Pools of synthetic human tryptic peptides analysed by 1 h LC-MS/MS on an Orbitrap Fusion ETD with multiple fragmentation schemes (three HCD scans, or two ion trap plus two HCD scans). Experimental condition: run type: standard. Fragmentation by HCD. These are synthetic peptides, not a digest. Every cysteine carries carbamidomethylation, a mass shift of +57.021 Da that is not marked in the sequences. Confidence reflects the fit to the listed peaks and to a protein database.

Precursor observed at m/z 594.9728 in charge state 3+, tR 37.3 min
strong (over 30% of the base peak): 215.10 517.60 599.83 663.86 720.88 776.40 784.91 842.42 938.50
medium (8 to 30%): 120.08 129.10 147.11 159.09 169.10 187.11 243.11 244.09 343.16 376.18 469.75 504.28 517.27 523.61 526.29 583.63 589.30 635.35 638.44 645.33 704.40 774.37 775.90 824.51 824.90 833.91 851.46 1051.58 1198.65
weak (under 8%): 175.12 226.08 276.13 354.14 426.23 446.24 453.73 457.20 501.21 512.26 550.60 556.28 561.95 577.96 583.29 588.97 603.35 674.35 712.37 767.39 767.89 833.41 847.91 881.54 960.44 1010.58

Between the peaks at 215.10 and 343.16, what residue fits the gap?
The gap comes to 128.06. The residue that fits is glutamine (Q), residue mass 128.06.

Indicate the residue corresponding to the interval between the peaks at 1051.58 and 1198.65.
Measured gap 147.07 versus residue mass 147.07: a match to phenylalanine (F).

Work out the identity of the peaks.
842.42 is y15^2, 720.88 is y13^2, 663.86 is y12^2, 776.40 is y14-NH3^2, 784.91 is y14^2, 215.10 is b2, 599.83 is y10^2, 938.50 is y8, 187.11 is a2, 833.91 is y15-NH3^2, 589.30 is prec-NH3^3, 635.35 is y11^2, 526.29 is y9^2, 775.90 is y14-H2O^2, 343.16 is b3, 523.61 is y14^3, 120.08 is imm. F, 469.75 is y8^2, 243.11 is internal QN, 244.09 is internal DQ, 129.10 is y1-H2O, 704.40 is y6, 851.46 is y7, 504.28 is y4, 1051.58 is y9, 147.11 is y1, 1198.65 is y10, 376.18 is y3, 588.97 is prec-H2O^3, 603.35 is y5, 833.41 is y15-H2O^2, 712.37 is y13-NH3^2, 457.20 is b4, 426.23 is y7^2, 276.13 is internal GAF, 561.95 is y15^3

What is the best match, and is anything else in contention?
VDQNGAFLSFTVKNDK
Reliability: 99%
Close rivals: -